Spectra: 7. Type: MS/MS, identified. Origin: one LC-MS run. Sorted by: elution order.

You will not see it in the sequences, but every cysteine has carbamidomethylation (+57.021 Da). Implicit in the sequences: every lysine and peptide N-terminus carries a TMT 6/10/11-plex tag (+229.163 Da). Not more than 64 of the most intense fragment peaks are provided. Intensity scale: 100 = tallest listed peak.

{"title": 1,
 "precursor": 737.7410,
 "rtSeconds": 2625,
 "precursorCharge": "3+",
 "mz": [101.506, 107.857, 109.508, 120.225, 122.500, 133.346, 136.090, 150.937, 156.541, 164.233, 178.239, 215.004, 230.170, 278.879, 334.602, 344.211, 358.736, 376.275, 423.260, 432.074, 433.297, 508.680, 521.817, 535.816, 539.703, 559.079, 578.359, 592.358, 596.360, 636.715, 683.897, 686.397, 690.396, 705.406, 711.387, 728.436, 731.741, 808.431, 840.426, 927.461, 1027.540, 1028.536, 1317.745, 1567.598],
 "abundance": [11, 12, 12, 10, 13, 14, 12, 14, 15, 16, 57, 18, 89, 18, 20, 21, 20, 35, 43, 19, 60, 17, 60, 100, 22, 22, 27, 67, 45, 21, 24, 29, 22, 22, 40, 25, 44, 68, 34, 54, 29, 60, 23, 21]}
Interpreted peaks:
mz,ion
376.275,y1 +K
433.297,y2 +G
596.360,y3 +Y
711.387,y4 +D
840.426,y5 +E
927.461,y6 +S
358.736,b2²⁺ +EK
423.260,b3²⁺ +E
535.816,b5²⁺ +PQ
592.358,b6²⁺ +L
686.397,b8²⁺ +TS
808.431,b10²⁺ +ED
731.741,parent-H2O³⁺
230.170,whole tag
First choice: EKEPQLTSEDYGK
Reliability: 0.99
Monoisotopic mass: 2210.2039 Da
Cleavages seen: 10 of 12

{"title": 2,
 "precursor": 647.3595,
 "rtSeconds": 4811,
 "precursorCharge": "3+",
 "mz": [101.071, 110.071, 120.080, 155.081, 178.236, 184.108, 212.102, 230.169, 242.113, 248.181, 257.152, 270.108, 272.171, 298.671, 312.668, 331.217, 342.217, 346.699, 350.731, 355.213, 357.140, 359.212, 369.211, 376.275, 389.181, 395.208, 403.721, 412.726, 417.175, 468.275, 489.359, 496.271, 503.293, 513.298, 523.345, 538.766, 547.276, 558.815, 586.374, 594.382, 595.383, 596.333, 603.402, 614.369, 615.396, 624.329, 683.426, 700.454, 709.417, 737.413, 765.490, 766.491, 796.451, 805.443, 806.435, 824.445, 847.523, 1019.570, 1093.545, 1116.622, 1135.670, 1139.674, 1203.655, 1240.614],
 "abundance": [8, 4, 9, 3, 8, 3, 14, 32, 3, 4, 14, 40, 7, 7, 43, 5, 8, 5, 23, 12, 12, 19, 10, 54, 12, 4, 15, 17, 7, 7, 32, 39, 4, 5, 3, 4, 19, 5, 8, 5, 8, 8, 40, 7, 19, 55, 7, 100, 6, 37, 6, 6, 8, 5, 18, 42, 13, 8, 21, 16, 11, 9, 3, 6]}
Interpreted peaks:
mz,ion
376.275,y1 +K
489.359,y2 +L
603.402,y3 +N
700.454,y4 +P
350.731,y4²⁺
847.523,y5 +F
1019.570,y7 +GD
1116.622,y8 +P
558.815,y8²⁺
1203.655,y9 +S
359.212,b1 +E
496.271,b2 +H
624.329,b3 +Q
312.668,b3²⁺
737.413,b4 +I
369.211,b4²⁺
824.445,b5 +S
412.726,b5²⁺
1093.545,b8 +PGD
547.276,b8²⁺
1240.614,b9 +F
586.374,y3-NH3
683.426,y4-NH3
342.217,y4-NH3²⁺
806.435,b5-H2O
403.721,b5-H2O²⁺
538.766,b8-NH3²⁺
331.217,a1
468.275,a2
596.333,a3
709.417,a4
796.451,a5
155.081,int(PG)
184.108,int(PN-CO)
212.102,int(PN)
242.113,int(SPG)
270.108,int(PGD)
357.140,int(SPGD)
417.175,int(PGDF)
101.071,Imm-Q
110.071,Imm-H
120.080,Imm-F
230.169,whole tag
First choice: EHQISPGDFPNLK
Reliability: 0.99
Monoisotopic mass: 1939.0569 Da
Cleavages seen: 11 of 12

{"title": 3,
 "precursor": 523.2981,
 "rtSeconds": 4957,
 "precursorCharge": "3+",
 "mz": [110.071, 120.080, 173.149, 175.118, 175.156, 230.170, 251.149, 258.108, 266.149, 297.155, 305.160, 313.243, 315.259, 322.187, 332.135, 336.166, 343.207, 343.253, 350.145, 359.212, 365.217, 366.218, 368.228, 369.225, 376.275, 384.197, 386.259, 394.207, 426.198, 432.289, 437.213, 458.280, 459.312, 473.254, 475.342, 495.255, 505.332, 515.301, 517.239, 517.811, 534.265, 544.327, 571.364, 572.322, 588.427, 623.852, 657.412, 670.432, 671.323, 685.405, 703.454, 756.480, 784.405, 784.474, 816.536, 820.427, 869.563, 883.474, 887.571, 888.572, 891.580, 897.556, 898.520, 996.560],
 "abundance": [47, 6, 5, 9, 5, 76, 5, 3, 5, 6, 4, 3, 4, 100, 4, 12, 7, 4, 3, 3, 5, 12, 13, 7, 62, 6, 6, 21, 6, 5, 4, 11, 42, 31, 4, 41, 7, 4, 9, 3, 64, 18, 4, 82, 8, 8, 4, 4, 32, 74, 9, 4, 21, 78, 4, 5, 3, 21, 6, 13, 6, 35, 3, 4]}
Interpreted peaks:
mz,ion
175.118,y1 +R
322.187,y2 +F
437.213,y3 +D
534.265,y4 +P
671.323,y5 +H
336.166,y5²⁺
784.405,y6 +I
883.474,y7 +V
996.560,y8 +I
359.212,b1 +E
473.254,b2 +N
572.322,b3 +V
685.405,b4 +I
784.474,b5 +V
897.556,b6 +I
517.811,b7²⁺ +H
623.852,b9²⁺ +PD
305.160,y2-NH3
517.239,y4-NH3
384.197,y6-NH3²⁺
544.327,a3
657.412,a4
756.480,a5
869.563,a6
251.149,int(IH)
350.145,int(HPD)
110.071,Imm-H
120.080,Imm-F
230.170,whole tag
First choice: ENVIVIHPDFR
Reliability: 0.99
Monoisotopic mass: 1566.8721 Da
Cleavages seen: 10 of 10

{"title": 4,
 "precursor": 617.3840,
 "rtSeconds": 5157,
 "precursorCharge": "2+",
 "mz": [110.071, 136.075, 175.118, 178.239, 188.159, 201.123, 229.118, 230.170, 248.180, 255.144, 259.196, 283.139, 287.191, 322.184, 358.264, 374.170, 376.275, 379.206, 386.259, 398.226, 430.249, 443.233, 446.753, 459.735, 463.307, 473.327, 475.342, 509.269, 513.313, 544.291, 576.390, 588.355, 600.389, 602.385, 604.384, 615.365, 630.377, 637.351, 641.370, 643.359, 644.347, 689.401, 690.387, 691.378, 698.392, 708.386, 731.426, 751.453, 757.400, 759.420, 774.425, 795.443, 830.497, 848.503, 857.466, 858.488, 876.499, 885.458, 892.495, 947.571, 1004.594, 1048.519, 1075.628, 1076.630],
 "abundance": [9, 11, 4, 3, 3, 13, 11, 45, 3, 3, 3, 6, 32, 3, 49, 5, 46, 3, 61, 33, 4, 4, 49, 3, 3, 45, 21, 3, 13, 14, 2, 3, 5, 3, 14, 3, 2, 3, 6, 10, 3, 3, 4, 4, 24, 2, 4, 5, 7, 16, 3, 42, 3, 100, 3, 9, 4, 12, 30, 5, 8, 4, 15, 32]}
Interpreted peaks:
mz,ion
376.275,y1 +K
475.342,y2 +V
604.384,y3 +E
751.453,y4 +F
848.503,y5 +P
947.571,y6 +V
287.191,b1 +G
386.259,b2 +V
630.377,b4 +PF
759.420,b5 +E
858.488,b6 +V
830.497,y5-H2O
259.196,a1
358.264,a2
602.385,a4
731.426,a5
201.123,int(EV-CO)
229.118,int(EV)
374.170,int(PFE)
230.170,whole tag
First choice: GVPFEVK
Reliability: 0.99
Monoisotopic mass: 1232.7535 Da
Cleavages seen: 6 of 6

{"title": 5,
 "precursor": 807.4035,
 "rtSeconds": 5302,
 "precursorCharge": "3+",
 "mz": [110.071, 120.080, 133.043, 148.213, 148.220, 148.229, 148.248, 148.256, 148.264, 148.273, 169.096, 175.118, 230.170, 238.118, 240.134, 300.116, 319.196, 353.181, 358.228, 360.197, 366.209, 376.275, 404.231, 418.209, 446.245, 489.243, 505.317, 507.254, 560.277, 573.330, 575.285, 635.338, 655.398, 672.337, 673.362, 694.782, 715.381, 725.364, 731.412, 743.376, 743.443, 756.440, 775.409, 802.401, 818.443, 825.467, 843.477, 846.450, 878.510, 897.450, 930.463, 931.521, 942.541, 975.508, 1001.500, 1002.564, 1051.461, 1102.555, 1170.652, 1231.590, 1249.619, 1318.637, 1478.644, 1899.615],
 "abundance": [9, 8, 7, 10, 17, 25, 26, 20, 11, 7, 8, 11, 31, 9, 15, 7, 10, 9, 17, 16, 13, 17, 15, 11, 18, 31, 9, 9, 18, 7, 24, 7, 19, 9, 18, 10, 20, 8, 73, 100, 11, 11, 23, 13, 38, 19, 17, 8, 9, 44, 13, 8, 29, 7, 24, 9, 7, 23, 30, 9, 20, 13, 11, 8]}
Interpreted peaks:
mz,ion
175.118,y1 +R
360.197,y3 +GQ
489.243,y4 +E
560.277,y5 +A
673.362,y6 +L
802.401,y7 +E
930.463,y8 +Q
1001.500,y9 +A
1231.590,y11 +ET
1478.644,y13 +CS
358.228,b1 +Q
655.398,b4 +PTV
756.440,b5 +T
843.477,b6 +S
942.541,b7 +V
1102.555,b8 +C
1318.637,b10 +SE
825.467,b6-H2O
133.043,Imm-C(cam)
230.170,whole tag
First choice: QPTVTSVCSETAQELAEGQR
Reliability: 0.99
Monoisotopic mass: 2419.1852 Da
Cleavages seen: 16 of 19

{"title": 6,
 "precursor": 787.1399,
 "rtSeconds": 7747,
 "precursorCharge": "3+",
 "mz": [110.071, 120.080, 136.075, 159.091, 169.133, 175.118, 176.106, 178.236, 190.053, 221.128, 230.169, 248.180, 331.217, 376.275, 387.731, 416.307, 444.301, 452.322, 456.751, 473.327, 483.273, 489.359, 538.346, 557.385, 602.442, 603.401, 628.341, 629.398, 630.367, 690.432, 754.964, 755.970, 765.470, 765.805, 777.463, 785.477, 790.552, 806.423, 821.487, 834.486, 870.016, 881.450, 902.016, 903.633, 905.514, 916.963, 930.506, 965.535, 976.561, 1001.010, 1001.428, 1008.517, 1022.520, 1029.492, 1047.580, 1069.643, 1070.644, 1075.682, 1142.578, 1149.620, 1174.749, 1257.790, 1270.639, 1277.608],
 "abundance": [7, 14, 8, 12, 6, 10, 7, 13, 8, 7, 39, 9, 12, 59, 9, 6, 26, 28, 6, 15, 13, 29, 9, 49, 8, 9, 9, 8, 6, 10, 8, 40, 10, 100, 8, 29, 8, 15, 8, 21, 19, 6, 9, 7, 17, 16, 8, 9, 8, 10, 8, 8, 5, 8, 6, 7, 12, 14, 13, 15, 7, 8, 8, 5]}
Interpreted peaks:
mz,ion
376.275,y1 +K
790.552,y3 +GK
903.633,y4 +I
452.322,y4²⁺
1075.682,y6 +GD
538.346,y6²⁺
1174.749,y7 +V
902.016,y13²⁺
331.217,b1 +T
444.301,b2 +L
557.385,b3 +L
785.477,b5 +PM
1257.790,y8-CH4SO
870.016,y13-CH4SO²⁺
416.307,a2
765.805,parent-CH4SO³⁺
230.169,whole tag
First choice: TLLPMPGVM[+15.9949]VGDIGKK
Reliability: 0.95
Monoisotopic mass: 2358.3987 Da
Cleavages seen: 9 of 15

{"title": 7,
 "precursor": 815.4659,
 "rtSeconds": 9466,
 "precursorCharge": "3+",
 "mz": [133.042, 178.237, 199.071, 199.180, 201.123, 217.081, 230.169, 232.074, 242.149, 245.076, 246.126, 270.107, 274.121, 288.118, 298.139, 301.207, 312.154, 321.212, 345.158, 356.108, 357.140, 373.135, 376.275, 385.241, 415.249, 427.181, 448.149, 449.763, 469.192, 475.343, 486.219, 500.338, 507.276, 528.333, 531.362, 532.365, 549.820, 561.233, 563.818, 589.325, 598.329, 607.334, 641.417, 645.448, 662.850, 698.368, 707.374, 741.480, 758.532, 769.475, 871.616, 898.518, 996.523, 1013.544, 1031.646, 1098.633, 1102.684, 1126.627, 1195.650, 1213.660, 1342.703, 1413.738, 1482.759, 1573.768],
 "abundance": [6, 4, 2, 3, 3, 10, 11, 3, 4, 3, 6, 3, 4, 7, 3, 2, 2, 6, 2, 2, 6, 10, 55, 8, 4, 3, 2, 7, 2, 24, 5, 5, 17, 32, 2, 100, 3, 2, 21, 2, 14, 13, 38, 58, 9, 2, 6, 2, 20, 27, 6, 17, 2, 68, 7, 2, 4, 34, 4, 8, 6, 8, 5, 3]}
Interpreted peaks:
mz,ion
376.275,y1 +K
475.343,y2 +V
532.365,y3 +G
645.448,y4 +L
758.532,y5 +I
871.616,y6 +L
1031.646,y7 +C
1102.684,y8 +A
301.207,b1 +A
415.249,b3 +GG
528.333,b4 +I
641.417,b5 +L
769.475,b6 +Q
898.518,b7 +E
1013.544,b8 +D
1126.627,b9 +I
1213.660,b10 +S
1342.703,b11 +E
1413.738,b12 +A
1573.768,b13 +C
996.523,b8-NH3
1195.650,b10-H2O
500.338,a4
741.480,a6
1098.633,a9
199.071,int(SE-H2O)
201.123,int(IS)
217.081,int(SE)
232.074,int(AC)
242.149,int(LQ)
245.076,int(ED)
246.126,int(CL-CO)
270.107,int(SEA-H2O)
274.121,int(CL)
288.118,int(SEA)
345.158,int(ACL)
373.135,int(QED)
448.149,int(SEAC)
486.219,int(LQED)
133.042,Imm-C(cam)
230.169,whole tag
First choice: AGGILQEDISEACLILGVK
Reliability: 0.99
Monoisotopic mass: 2443.3762 Da
Cleavages seen: 17 of 18

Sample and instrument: Sampled organism(s): Felis catus. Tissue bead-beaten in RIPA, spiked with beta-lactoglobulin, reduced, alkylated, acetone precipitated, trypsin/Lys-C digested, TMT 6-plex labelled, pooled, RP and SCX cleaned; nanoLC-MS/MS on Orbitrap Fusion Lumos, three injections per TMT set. Protein cleavage by trypsin. Note that the instrument was Orbitrap Fusion Lumos.